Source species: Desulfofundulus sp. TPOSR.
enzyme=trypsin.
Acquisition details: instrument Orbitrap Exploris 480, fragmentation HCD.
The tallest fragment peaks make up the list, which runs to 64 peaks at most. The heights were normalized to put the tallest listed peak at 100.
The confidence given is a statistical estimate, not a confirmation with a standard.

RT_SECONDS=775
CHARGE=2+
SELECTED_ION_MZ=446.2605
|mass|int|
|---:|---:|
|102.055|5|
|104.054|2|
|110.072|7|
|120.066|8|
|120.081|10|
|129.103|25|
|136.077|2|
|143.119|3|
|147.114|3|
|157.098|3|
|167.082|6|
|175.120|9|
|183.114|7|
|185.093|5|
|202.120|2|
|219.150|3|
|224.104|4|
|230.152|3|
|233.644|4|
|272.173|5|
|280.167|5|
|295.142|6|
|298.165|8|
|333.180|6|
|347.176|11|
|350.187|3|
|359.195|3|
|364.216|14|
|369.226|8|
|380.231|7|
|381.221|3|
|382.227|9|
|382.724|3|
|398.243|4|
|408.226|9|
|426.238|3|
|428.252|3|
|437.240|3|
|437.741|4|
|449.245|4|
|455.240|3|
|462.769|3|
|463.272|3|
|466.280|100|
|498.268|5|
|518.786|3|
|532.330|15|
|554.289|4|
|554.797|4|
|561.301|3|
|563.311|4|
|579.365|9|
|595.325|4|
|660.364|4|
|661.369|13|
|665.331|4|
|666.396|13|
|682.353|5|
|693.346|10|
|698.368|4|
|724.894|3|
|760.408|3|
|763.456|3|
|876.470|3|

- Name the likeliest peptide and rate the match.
  #1 AGPSLPPPR - 0.99

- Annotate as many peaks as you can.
  - 157.098: internal PS-CO
- 167.082: internal PS-H2O
- 175.120: y1
- 185.093: internal PS
- 233.644: y4 2+
- 272.173: y2
- 295.142: b4-H2O
- 369.226: y3
- 382.227: y7 2+
- 398.243: a5
- 408.226: b5-H2O
- 426.238: b5
- 437.741: p-NH3 2+
- 466.280: y4
- 579.365: y5
- 666.396: y6
- 763.456: y7